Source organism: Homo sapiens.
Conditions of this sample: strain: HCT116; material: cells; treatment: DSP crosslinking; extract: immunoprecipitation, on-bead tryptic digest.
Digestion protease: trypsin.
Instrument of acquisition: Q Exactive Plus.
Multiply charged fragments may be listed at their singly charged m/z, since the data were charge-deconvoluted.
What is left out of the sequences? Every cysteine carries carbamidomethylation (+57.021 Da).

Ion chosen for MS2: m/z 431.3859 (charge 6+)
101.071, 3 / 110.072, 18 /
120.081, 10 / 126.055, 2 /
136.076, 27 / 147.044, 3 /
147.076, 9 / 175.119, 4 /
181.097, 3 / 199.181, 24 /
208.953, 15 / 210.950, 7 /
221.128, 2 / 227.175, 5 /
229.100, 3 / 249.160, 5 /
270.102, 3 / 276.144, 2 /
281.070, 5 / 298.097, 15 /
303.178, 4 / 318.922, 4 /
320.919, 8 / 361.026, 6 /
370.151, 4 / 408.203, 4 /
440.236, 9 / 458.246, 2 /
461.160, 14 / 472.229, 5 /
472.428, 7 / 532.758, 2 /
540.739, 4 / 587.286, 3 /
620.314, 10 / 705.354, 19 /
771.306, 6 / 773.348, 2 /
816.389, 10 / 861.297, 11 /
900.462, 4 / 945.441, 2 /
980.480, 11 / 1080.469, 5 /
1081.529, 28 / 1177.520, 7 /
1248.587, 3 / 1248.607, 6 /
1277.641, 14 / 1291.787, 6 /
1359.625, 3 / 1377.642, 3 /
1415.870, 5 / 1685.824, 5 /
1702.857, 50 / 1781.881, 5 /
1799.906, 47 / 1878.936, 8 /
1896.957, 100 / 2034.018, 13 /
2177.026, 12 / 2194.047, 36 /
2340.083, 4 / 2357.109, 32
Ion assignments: [(101.071, "imm. Q"), (110.072, "imm. H"), (120.081, "imm. F"), (136.076, "imm. Y"), (175.119, "y1"), (199.181, "a2"), (227.175, "b2"), (270.102, "int. CH-CO"), (298.097, "int. CH"), (303.178, "y2"), (440.236, "y3"), (461.160, "int. YCH"), (532.758, "y8-NH3(2+)"), (620.314, "int. PPPGRD"), (705.354, "y5"), (816.389, "y6-NH3"), (900.462, "y15(2+)"), (980.480, "y7"), (1081.529, "y8"), (1277.641, "y10"), (1685.824, "y14-NH3"), (1702.857, "y14"), (1781.881, "y15-H2O"), (1799.906, "y15"), (1878.936, "b16"), (1896.957, "y16"), (2034.018, "y17"), (2177.026, "y18-NH3"), (2194.047, "y18"), (2340.083, "y19-NH3"), (2357.109, "y19")]
Peptide call: LLYCHPPPGRDPVTFQHQHQR 0.99
Explained intensity: 77%
Cleavages seen: 13 of 20
Taxon: Homo sapiens
Measured neutral mass: 2582.272 Da
Order not fixed by the main ion series: P8-D11, P12-V13, F15-Q16, H17-Q18